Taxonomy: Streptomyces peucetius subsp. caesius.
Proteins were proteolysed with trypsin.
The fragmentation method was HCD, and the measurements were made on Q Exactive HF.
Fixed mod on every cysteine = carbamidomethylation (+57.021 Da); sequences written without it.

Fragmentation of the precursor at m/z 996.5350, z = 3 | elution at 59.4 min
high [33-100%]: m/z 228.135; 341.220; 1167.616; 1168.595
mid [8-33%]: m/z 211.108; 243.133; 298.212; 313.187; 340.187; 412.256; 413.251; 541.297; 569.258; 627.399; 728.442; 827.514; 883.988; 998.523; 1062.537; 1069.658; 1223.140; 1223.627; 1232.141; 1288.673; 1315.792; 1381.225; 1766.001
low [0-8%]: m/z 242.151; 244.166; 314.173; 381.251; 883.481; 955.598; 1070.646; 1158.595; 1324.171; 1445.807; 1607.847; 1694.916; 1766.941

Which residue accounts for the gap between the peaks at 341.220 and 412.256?
Spacing 71.036 -> alanine (A), residue mass 71.037.

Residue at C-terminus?
Lysine, symbol K.

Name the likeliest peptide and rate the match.
1. VQIAIEPIEGGDASYEFVNKVTGGRIPK, probability 99%

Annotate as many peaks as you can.
y2 244.17, y6 627.40, y7 728.44, y8 827.51, y9 955.60, y10 1069.66, y12 1315.79, y15 1694.92, y16^2+ 883.48, y20^2+ 1062.54, y22^2+ 1167.62, y23^2+ 1232.14, y24^2+ 1288.67, y25^2+ 1324.17, b2 228.14, b3 341.22, b4 412.26, y22-H2O^2+ 1158.60, y23-H2O^2+ 1223.14, y23-NH3^2+ 1223.63, b2-NH3 211.11, int. QI 242.15, int. IE 243.13, int. IAI 298.21, int. QIA 313.19, int. AIE 314.17, int. IEP 340.19, int. PIEGGD 569.26, y16^2+ 13C 883.99

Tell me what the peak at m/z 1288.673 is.
m/z 1288.673 is labelled y24^2+, which refers to the last 24 residues (IEPIEGGDASYEFVNKVTGGRIPK), charge 2+.

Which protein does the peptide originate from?
Elongation factor G (fusA, A0ABY6IAE1), residues 523 to 550.

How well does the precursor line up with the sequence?
The calculated m/z comes out at 996.5327, for an error of +2.3 ppm.